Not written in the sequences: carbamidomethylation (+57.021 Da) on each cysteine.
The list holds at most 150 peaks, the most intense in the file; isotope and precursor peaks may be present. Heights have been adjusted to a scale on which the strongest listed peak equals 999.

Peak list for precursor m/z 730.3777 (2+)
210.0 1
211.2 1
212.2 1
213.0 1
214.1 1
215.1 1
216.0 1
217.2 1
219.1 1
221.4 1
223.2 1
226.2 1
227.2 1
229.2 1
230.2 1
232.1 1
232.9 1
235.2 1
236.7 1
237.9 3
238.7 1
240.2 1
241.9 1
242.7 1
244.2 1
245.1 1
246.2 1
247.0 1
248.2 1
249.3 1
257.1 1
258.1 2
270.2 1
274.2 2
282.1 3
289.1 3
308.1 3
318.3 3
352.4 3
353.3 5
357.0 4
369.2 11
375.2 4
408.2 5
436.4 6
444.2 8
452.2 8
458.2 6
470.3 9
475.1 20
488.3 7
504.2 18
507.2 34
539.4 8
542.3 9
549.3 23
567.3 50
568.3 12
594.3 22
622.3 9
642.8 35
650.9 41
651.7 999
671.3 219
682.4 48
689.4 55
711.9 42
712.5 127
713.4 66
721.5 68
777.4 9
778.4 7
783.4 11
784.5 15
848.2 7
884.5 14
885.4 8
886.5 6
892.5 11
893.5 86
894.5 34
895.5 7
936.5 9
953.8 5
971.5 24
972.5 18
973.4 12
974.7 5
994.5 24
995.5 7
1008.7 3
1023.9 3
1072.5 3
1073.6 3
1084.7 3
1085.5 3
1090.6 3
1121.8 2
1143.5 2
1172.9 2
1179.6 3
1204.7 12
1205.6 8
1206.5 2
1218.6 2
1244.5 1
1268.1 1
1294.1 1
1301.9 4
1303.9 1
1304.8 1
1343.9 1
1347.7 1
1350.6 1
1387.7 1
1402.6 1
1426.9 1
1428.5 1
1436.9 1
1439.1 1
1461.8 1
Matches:
- GTPPLTPSDSPQTR(+6) (good, 90%)
Modifications: a heavy SILAC label on R14
Calculated mass: 1458.7410 Da
Error: -0.1 ppm
Bond coverage: 5 of 13
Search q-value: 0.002
Protein match: Zinc finger CCHC domain-containing protein 8 (ZCCHC8, Q6NZY4)
Protein positions: 491-504
Taxon: Homo sapiens
Neutral mass: 1458.741 Da
Order not fixed by the main ion series: G1-T2, P3-L5, P7-D9, P11-R14
Matched peaks:
507.2 → y4
549.3 → b6-H2O
567.3 → b6
568.3 → b6 M+1
594.3 → y5
651.7 → y12²⁺
721.5 → p-H2O²⁺
893.5 → y8
894.5 → y8 M+1
994.5 → y9
995.5 → y9 M+1

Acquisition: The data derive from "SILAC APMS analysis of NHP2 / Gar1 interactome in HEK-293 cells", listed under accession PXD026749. The sample comes from Homo sapiens. Sample details: strain: HEK293 Flp-In T-REx; material: GFP-Trap immunoprecipitate from whole-cell extract; treatment: doxycycline induction of GFP-tagged bait; time: 3 h induction; extract: SDS-PAGE gel slices, in-gel trypsin digest; mixed silac conditions: parental control cells (light), GFP-NHP2 (medium), GFP-GAR1 (heavy). Proteins were proteolysed with trypsin. Instrument: LTQ Orbitrap Elite. Fragment masses are of low resolution, good to about 0.5 m/z.